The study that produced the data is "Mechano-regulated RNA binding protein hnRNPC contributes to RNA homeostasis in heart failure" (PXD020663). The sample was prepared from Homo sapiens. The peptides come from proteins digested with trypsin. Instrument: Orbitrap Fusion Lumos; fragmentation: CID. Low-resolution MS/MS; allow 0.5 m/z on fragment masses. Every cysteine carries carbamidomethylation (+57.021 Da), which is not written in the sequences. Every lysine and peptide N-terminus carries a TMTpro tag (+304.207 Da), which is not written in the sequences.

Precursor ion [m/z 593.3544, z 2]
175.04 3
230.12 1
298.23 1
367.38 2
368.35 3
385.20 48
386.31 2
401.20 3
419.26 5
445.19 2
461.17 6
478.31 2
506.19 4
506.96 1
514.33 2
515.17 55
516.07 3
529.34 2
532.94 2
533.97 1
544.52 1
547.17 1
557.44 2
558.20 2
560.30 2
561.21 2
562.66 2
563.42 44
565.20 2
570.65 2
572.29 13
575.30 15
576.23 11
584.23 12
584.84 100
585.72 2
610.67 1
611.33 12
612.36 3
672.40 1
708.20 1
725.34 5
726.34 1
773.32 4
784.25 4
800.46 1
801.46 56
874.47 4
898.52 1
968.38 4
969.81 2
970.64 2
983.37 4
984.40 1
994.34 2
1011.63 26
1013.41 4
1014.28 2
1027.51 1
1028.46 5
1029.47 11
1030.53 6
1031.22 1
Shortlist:
* RNPEPLR 0.99
Modified residues: only the fixed ones
Chemical formula: C45[13C]7H89N15[15N]2O14
Monoisotopic mass: 1184.6950 Da
Bonds covered: 4 of 6
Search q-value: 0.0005
Neutral mass: 1184.694 Da
Residues the ladder does not order: P3-E4, P5-L6
Identified fragments: 175.04 = y1; 385.20 = y3; 386.31 = y3 isotope; 401.20 = b4^2+; 461.17 = b1; 575.30 = b2; 584.23 = precursor-18^2+; 611.33 = y5; 612.36 = y5 isotope; 725.34 = y6; 726.34 = y6 isotope; 773.32 = a4; 801.46 = b4; 1011.63 = b6